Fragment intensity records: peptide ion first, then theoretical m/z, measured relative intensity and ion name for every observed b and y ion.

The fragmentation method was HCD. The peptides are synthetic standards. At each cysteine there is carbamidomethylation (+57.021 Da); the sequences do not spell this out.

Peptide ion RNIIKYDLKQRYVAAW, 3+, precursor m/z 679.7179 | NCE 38
[
1134.6418 | 9 = y9
1021.5578 | 17 = y8
917.0283 | 10 = b15(2+)
903.5047 | 99 = b7
893.4628 | 19 = y7
881.5098 | 16 = b14(2+)
845.9912 | 13 = b13(2+)
788.4777 | 17 = b6
765.4042 | 7 = y6
714.9254 | 16 = b11(2+)
625.4144 | 32 = b5
497.3195 | 27 = b4
452.2560 | 13 = b7(2+)
394.7425 | 8 = b6(2+)
384.2354 | 22 = b3
276.1343 | 24 = y2
271.1513 | 10 = b2
205.0972 | 100 = y1
]

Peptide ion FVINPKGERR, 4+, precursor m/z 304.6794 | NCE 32
[
742.4318 | 6 = y6
645.3791 | 9 = y5
517.2841 | 19 = y4
485.2831 | 18 = y8(2+)
428.7410 | 45 = y7(2+)
371.7196 | 100 = y6(2+)
331.2201 | 10 = y2
323.8578 | 1 = y8(3+)
323.1932 | 19 = y5(2+)
259.1457 | 9 = y4(2+)
248.1488 | 4 = y6(3+)
247.1441 | 2 = b2
175.1190 | 55 = y1
166.1137 | 5 = y2(2+)
]

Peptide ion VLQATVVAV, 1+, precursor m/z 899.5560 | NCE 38
[
612.3715 | 5 = b6
513.3031 | 18 = b5
412.2554 | 31 = b4
341.2183 | 100 = b3
288.1918 | 2 = y3
213.1598 | 60 = b2
189.1234 | 7 = y2
118.0863 | 1 = y1
]

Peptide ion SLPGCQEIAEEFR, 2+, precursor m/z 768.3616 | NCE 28
[
1335.5997 | 7 = y11
1238.5470 | 7 = y10
1181.5255 | 2 = y9
1021.4949 | 5 = y8
893.4363 | 5 = y7
764.3937 | 6 = y6
724.8456 | 1 = y12(2+)
668.3035 | 100 = y11(2+)
651.3097 | 10 = y5
591.2664 | 2 = y9(2+)
580.2725 | 3 = y4
451.2299 | 3 = y3
322.1874 | 3 = y2
201.1234 | 3 = b2
175.1190 | 3 = y1
]

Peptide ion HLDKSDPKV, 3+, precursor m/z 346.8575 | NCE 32
[
696.3311 | 26 = b6
581.3042 | 8 = b5
545.2930 | 11 = y5
494.2722 | 12 = b4
461.2431 | 4 = b8(2+)
397.1956 | 11 = b7(2+)
366.1772 | 45 = b3
348.6692 | 23 = b6(2+)
343.2340 | 68 = y3
291.1557 | 12 = b5(2+)
273.1501 | 7 = y5(2+)
251.1503 | 100 = b2
246.1812 | 50 = y2
118.0863 | 21 = y1
]

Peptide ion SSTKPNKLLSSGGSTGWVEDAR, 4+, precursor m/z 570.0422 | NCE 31
[
1502.7809 | 3 = b16
969.5728 | 3 = b9
894.4680 | 2 = b18(2+)
844.9338 | 10 = b17(2+)
832.3948 | 9 = y7
831.9259 | 8 = y16(2+)
775.3734 | 10 = y6
751.8941 | 30 = b16(2+)
743.4046 | 17 = b7
723.3834 | 6 = b15(2+)
711.3364 | 3 = y14(2+)
672.8595 | 7 = b14(2+)
629.3435 | 6 = b13(2+)
589.2940 | 92 = y5
563.6249 | 9 = b17(3+)
554.9531 | 3 = y16(3+)
501.2667 | 4 = b5
490.2256 | 100 = y4
404.2140 | 2 = b4
388.1903 | 4 = y6(2+)
361.1830 | 26 = y3
295.1506 | 15 = y5(2+)
246.1561 | 64 = y2
175.1190 | 14 = y1
175.0713 | 6 = b2
]